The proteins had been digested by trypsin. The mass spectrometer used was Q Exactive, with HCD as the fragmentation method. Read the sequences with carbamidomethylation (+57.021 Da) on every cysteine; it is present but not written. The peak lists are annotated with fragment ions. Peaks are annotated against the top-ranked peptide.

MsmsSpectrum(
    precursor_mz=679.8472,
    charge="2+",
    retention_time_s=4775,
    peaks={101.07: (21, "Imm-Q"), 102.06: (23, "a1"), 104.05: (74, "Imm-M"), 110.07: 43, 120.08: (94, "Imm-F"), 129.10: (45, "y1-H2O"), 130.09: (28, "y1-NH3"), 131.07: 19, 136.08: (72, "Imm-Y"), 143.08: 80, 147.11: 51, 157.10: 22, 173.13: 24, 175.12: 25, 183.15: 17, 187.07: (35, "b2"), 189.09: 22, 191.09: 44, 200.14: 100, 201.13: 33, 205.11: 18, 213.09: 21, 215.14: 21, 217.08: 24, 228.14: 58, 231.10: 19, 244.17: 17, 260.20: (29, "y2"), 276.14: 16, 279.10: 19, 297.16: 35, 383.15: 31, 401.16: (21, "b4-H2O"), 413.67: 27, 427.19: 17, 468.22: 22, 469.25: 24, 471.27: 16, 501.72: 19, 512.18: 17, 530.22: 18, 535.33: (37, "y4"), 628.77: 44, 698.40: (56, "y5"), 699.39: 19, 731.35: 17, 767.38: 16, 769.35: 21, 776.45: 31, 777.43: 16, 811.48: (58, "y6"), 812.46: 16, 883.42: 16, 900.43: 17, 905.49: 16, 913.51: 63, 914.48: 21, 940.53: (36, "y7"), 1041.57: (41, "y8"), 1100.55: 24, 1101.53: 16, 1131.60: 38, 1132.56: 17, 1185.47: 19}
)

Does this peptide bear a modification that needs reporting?
No reportable modification.

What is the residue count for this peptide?
11 residues long.

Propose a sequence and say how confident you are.
EGMTELYFQLK
Reliability: 99%